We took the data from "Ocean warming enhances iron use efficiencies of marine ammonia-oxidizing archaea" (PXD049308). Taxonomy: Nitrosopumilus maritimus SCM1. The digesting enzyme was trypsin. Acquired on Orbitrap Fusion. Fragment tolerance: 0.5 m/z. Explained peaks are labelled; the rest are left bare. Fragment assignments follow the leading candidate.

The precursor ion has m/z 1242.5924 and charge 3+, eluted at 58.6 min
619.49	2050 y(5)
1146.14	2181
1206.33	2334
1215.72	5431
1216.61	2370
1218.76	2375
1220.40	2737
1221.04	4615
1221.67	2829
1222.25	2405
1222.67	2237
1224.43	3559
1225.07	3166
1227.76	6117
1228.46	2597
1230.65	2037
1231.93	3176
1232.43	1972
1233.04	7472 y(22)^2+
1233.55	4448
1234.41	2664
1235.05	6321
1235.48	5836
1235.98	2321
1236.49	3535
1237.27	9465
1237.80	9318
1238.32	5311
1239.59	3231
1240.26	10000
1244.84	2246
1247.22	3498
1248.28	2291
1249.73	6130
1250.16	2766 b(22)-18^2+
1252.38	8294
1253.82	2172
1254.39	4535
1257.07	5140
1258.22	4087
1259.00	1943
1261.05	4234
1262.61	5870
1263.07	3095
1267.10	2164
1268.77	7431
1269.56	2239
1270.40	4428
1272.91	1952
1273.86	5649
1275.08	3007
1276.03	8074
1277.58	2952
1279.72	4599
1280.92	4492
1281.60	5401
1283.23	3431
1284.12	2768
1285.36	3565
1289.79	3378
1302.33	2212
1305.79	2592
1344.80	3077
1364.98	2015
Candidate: FAMQEGEQLVQYVSEHPEISDVLFTGGDPMIMK
P(correct): 0.60
Observed mass: 3724.755 Da